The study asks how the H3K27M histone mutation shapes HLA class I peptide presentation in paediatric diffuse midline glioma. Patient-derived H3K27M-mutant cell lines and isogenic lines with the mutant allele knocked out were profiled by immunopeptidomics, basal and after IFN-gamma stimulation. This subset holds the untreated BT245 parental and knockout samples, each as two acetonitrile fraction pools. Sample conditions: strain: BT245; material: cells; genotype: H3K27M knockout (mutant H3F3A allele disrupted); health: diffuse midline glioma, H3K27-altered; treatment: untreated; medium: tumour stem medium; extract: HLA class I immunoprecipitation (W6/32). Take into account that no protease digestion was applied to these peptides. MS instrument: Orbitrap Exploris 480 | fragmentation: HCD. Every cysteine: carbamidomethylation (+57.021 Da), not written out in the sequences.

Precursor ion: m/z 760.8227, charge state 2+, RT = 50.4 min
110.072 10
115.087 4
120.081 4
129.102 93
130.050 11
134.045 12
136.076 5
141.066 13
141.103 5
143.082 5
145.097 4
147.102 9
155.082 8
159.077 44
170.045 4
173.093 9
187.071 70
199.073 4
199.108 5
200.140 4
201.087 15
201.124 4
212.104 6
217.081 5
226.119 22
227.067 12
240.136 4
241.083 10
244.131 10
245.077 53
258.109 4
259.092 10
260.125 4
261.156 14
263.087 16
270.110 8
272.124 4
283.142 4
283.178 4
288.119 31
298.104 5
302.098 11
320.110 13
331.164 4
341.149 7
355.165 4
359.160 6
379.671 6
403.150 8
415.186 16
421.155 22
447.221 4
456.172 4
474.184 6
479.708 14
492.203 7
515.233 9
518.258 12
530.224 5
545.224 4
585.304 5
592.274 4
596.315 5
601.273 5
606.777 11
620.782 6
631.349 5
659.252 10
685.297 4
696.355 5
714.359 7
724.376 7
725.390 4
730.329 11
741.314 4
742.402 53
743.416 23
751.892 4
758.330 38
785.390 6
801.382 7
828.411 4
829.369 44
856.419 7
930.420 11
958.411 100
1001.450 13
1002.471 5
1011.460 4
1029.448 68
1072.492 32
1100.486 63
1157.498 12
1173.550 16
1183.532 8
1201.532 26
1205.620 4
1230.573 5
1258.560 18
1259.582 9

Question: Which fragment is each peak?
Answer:
134.045	y1 +D
263.087	y2 +E
320.110	y3 +G
421.155	y4 +T
130.050	b1 +(ac)-S
245.077	b2 +D
530.224	b4 +ER
758.330	b6 +EV
829.369	b7 +A
415.186	b7++
958.411	b8 +E
479.708	b8++
1029.448	b9 +A
515.233	b9++
1100.486	b10 +A
1201.532	b11 +T
601.273	b11++
1258.560	b12 +G
302.098	y3-H2O
403.150	y4-H2O
474.184	y5-H2O
545.224	y6-H2O
227.067	b2-H2O
741.314	b6-NH3
1183.532	b11-H2O
592.274	b11-H2O++
620.782	b12-H2O++
685.297	b13-H2O++
217.081	a2
930.420	a8
1001.450	a9
1072.492	a10
115.087	internal AA-CO
141.066	internal TG-H2O
143.082	internal AA
145.097	internal AT-CO
155.082	internal AT-H2O
159.077	internal TG
173.093	internal AT
187.071	internal GE
201.087	internal AE
226.119	internal AAT-H2O
244.131	internal AAT
270.110	internal TGE-H2O
272.124	internal AEA
288.119	internal TGE

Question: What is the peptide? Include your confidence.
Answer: (ac)-SDEREVAEAATGED - almost certain, 99%

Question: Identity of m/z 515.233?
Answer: You are looking at b9++ at m/z 515.233, which corresponds to the first 9 residues (SDEREVAEA), charge 2+.

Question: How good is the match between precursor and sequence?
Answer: Calculation gives m/z 760.8210, hence an error of +2.2 ppm.

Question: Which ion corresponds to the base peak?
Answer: m/z 958.411, ion b8, the first 8 residues (SDEREVAE), charge 1+.